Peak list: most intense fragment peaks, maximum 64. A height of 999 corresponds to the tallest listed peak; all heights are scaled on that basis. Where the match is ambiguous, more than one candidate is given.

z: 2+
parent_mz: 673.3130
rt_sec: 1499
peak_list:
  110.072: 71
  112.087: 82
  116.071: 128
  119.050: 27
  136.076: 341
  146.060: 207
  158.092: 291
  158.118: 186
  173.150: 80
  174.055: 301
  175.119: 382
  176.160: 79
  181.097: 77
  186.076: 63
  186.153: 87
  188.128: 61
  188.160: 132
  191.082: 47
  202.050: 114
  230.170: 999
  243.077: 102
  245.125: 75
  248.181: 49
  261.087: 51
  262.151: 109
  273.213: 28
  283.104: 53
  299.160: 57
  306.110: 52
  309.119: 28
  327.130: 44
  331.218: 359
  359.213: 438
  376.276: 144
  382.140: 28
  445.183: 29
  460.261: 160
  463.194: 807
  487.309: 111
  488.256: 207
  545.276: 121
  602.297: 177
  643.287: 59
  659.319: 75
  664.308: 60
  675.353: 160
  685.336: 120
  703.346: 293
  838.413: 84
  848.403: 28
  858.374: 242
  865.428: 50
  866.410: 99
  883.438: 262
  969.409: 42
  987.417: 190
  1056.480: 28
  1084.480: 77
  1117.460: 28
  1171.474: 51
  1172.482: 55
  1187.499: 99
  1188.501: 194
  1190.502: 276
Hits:
  (+229.16)-EEGGTYW(+31.99)SR - 0.90
Molecular formula: C55[13C]4H85N14[15N]O21
Calculated monoisotopic mass: 1344.6149 Da
Mass error: -2.6 ppm
Matched intensity: 64%
Backbone bonds with an ion: 8 of 8
Protein match: Titin (Ttn, A2ASS6)
Species: Mus musculus
Fragment assignments: 112.087 [imm(R-NH3)], 136.076 [imm(Y)], 158.092 [y1-NH3], 175.119 [y1], 230.170 [tag ion], 245.125 [y2-NH3], 262.151 [y2], 306.110 [W(+31.99)S internal], 331.218 [a1], 359.213 [b1], 382.140 [YW(+31.99) internal], 460.261 [a2], 463.194 [y3-NH3], 488.256 [b2], 545.276 [b3], 602.297 [b4], 643.287 [y4], 664.308 [precursor-H2O²⁺], 675.353 [a5], 685.336 [b5-H2O], 703.346 [b5], 838.413 [a6], 848.403 [b6-H2O], 858.374 [y7], 866.410 [b6], 969.409 [y8-H2O], 987.417 [y8], 1056.480 [a7], 1084.480 [b7]

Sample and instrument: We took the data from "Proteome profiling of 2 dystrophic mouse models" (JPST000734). This one is from Mus musculus. Recorded for this sample: strain: C57BL/6 background; material: tibialis anterior muscle; health: mixed: healthy and Duchenne muscular dystrophy models; time: 80 weeks of age; multiplexed genotypes: wild type, mdx, mdx52 (3 mice each); fraction: IEF fraction 49. Protease: trypsin. Instrument: Q Exactive, HCD.